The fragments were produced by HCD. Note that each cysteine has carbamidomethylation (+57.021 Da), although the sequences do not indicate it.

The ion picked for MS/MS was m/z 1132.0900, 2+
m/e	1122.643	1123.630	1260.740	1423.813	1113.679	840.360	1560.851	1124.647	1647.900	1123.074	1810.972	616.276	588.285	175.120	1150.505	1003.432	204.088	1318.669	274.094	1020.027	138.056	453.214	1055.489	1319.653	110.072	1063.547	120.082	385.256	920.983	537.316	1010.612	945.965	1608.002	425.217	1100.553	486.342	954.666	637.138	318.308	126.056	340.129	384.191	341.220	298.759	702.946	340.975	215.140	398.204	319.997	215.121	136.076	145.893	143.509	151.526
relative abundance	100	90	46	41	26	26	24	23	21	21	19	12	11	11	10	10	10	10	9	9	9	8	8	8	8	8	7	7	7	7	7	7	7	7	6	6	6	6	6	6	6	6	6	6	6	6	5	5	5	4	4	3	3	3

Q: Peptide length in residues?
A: It contains 20 residues.

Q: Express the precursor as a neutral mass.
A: By the relation M = (m/z − 1.00728) × 2, M is 2262.165 Da.

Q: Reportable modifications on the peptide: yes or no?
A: No.

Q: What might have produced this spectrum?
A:
#1 HSDLYSHYFGGLAETVLVVR 99%

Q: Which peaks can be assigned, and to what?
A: 110.072: immonium H | 120.082: immonium F | 136.076: immonium Y | 175.120: y1 | 340.129: b3 | 425.217: a4 | 453.214: b4 | 486.342: y4 | 588.285: a5 | 616.276: b5 | 840.360: b7 | 945.965: b17 2+ | 1003.432: b8 | 1020.027: y18 2+ | 1063.547: y19 2+ | 1113.679: y11 | 1123.074: p-H2O 2+ | 1150.505: b9 | 1260.740: y12 | 1423.813: y13 | 1560.851: y14 | 1647.900: y15 | 1810.972: y16

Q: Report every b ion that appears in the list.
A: b3, b4, b5, b7, b8, b9 and b17.